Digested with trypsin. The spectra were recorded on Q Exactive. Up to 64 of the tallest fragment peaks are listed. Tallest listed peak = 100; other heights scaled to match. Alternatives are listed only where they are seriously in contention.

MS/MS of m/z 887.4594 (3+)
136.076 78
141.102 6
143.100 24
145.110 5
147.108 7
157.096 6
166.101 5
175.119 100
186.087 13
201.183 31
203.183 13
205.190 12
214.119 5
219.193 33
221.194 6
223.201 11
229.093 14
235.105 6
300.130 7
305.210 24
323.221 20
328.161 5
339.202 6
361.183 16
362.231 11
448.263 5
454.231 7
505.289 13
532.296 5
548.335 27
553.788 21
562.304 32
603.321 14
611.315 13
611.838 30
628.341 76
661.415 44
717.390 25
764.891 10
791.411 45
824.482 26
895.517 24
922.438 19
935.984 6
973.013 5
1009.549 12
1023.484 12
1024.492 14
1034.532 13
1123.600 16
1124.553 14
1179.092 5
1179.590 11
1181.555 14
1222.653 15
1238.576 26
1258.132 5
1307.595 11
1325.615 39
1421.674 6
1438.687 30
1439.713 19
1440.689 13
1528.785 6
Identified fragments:
m/z 175.119: y1+
m/z 136.076: Y immonium
m/z 628.341: y6+
m/z 791.411: y7+
m/z 661.415: b3+
m/z 1325.615: y13+
m/z 562.304: b7++
m/z 611.838: b8++
m/z 1438.687: y14+
m/z 548.335: b2+
m/z 824.482: b4+
m/z 1238.576: y12+
m/z 895.517: b5+
m/z 305.210: cleaved tag
m/z 553.788: b7-NH3++
m/z 922.438: y8+
m/z 361.183: y3+
m/z 1123.600: b7+
m/z 1222.653: b8+
m/z 229.093: internal NN
m/z 1124.553: y10+
m/z 1181.555: y11+
m/z 1024.492: y9+ M+1
m/z 603.321: b8-NH3++
m/z 611.315: y6-NH3+
m/z 505.289: b6++
m/z 186.087: internal AN
m/z 1009.549: b6+
m/z 1023.484: y9+
m/z 1307.595: y13-H2O+
m/z 300.130: internal ANN
m/z 454.231: internal PGIAD
m/z 339.202: internal PGIA
m/z 1421.674: y14-NH3+
m/z 235.105: internal YA
m/z 328.161: internal NNV
m/z 214.119: internal NV
m/z 448.263: b5++
Best candidate: K[+304.2054]DLYANNVLSGGTTMYPGIADR
Probability correct: 98%
Modifications: an iTRAQ 8-plex tag on K1 | Theoretical neutral mass: 2659.3583 Da | Cleavages seen: 17 of 21 | Observed mass: 2659.356 Da